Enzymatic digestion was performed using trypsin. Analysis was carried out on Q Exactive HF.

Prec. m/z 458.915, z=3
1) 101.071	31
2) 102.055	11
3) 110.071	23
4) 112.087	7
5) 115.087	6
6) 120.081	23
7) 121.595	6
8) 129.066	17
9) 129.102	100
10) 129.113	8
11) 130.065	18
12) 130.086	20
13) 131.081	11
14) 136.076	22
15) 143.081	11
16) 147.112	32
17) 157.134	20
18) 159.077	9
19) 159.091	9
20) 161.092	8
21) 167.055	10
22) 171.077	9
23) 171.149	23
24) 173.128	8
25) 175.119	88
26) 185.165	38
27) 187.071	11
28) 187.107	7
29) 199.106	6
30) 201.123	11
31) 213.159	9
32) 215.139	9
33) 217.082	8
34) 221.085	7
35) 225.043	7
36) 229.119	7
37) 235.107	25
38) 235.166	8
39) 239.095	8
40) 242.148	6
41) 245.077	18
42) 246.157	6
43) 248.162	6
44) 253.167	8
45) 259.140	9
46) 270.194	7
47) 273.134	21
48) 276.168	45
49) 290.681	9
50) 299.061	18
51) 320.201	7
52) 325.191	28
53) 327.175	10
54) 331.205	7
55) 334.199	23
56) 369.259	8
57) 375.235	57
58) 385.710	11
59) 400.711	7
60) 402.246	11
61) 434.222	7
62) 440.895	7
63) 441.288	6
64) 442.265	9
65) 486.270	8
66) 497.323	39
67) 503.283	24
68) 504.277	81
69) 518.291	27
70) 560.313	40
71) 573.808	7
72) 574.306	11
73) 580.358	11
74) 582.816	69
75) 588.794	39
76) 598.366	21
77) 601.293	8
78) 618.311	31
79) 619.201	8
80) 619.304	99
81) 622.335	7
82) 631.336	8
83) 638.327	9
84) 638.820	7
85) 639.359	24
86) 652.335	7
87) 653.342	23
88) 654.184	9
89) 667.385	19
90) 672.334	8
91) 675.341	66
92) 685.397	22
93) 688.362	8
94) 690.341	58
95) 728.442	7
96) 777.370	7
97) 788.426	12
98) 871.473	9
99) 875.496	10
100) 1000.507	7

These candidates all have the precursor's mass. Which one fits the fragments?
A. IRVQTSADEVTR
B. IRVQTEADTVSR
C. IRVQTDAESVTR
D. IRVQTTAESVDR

A = IRVQTSADEVTR.

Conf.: 0.99
Peak annotations: 619.304 [y5], 175.119 [y1], 504.277 [y4], 690.341 [y6], 375.235 [y3], 276.168 [y2], 497.323 [b4], 101.071 [Imm-Q], 334.199 [b6-H2O++], 685.397 [b6], 598.366 [b5], 667.385 [b6-H2O], 580.358 [b5-H2O], 102.055 [Imm-E], 259.140 [y2-NH3], 290.681 [b5-H2O++], 871.473 [b8], 369.259 [b3], 486.270 [y4-H2O], 129.113 [Imm-R], 672.334 [y6-H2O], 253.167 [b2-NH3], 601.293 [y5-H2O], 631.336 [y11++], 270.194 [b2], 1000.507 [b9], 777.370 [y7], 112.087 [Imm-R-NH3]